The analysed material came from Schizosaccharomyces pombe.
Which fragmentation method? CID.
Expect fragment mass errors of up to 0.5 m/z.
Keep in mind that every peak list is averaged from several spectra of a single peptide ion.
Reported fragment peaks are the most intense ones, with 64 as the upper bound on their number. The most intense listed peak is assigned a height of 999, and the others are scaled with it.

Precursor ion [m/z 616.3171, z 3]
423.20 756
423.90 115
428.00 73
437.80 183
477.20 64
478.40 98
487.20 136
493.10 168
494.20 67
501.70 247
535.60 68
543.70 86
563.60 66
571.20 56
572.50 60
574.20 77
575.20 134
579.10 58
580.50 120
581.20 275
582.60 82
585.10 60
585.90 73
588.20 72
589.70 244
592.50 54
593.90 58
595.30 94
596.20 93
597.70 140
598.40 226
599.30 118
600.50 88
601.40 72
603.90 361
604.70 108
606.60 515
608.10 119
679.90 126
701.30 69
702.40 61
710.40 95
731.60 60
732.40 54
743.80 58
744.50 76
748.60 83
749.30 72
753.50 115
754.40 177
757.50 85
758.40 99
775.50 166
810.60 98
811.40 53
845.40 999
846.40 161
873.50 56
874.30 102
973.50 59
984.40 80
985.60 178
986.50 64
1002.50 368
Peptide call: ILNSPSYVQPC(+57.02)VVDAGK - 99%
Monoisotopic mass: 1845.9295 Da | Bonds covered: 6 of 16
Matched peaks:
845.40 → y(8)
423.20 → y(8)^2
1002.50 → b(9)
501.70 → b(9)^2
437.80 → b(8)^2
775.50 → b(7)
846.40 → y(8) isotope
487.20 → y(9)^2
679.90 → b(12)^2
874.30 → b(8)
758.40 → b(7)-17
710.40 → y(13)^2
595.30 → b(6)-17
588.20 → y(6)
973.50 → y(9)